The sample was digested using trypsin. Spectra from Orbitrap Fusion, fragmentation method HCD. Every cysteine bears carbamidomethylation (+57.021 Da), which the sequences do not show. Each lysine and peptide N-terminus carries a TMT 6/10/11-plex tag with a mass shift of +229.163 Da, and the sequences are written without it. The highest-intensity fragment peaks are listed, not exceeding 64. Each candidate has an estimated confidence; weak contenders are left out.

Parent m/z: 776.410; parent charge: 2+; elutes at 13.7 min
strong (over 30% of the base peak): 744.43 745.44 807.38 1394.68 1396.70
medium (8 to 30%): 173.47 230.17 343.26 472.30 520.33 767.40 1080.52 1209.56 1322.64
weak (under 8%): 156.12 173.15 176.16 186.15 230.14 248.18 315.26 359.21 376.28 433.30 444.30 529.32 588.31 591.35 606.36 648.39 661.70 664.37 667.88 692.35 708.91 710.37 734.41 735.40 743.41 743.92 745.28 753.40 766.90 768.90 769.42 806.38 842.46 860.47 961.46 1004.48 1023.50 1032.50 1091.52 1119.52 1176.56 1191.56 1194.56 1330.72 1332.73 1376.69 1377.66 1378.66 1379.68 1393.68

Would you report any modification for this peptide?
Yep: dioxidation on M4.

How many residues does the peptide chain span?
11 residues.

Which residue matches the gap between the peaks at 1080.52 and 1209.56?
The interval measures 129.04 and matches glutamate (E), residue mass 129.04.

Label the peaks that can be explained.
y1 +K (376.28); y2 +G (433.30); y3 +S (520.33); y5 +GA (648.39); y6 +P (745.44); y7 +D (860.47); y8 +M[+31.9898] (1023.50); y9 +G (1080.52); y10 +E (1209.56); b1 +L (343.26); b2 +E (472.30); b3 +G (529.32); b4 +M[+31.9898] (692.35); b5 +D (807.38); b7 +PG (961.46); b8 +A (1032.50); b9 +S (1119.52); b10 +G (1176.56); y7-H2O (842.46); y10-H2O (1191.56); a1 (315.26); a2 (444.30); a9 (1091.52); parent-H2O^2 (767.40); whole tag (230.17)

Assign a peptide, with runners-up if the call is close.
LEGM[+31.9898]DPGASGK
Probability: 90%
Runners-up: none found

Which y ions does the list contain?
y1, y2, y3, y5, y6, y7, y8, y9 and y10.

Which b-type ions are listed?
b1, b2, b3, b4, b5, b7, b8, b9 and b10.

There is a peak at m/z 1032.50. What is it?
The signal at m/z 1032.50 is annotated b8: the first 8 residues (LEGMDPGA), charge 1+.

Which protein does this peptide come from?
cGMP-dependent protein kinase (CL-PK2, Q9FXQ0), residues 357 to 367 (not unique: other genes encoding it, 2).